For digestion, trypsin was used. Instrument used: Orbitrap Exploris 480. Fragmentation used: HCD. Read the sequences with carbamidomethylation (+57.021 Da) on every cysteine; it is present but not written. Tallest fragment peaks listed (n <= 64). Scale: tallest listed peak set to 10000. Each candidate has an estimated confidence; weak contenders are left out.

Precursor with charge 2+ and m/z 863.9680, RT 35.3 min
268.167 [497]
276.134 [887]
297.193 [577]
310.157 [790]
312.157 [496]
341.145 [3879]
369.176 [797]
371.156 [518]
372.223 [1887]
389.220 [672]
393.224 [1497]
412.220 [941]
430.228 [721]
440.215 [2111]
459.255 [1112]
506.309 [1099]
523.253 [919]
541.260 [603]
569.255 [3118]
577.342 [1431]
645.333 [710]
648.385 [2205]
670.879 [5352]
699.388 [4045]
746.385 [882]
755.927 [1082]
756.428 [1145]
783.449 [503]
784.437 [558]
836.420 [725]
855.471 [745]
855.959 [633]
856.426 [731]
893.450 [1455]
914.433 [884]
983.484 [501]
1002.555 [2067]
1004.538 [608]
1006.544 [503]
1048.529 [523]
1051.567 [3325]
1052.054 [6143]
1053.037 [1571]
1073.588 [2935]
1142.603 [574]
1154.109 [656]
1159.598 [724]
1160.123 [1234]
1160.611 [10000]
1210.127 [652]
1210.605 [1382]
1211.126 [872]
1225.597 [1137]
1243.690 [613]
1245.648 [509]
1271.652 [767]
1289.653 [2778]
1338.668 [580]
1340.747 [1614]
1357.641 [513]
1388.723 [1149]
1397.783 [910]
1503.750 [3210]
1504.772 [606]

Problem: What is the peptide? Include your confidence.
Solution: ESIGPGLAK[Biotin]AALFAR, probability 90%

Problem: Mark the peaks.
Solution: {"internal IGP": 268.167, "b3-H2O": 312.157, "b4-H2O": 369.176, "y3": 393.224, "y4": 506.309, "b6-H2O": 523.253, "b6": 541.260, "y5": 577.342, "y6": 648.385, "y11++": 670.879, "y12++": 699.388, "y13++": 755.927, "y13++ isotope": 756.428, "y7": 1002.555, "y8": 1073.588, "y10": 1243.690, "y11": 1340.747, "y12": 1397.783}

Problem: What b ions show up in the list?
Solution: b6.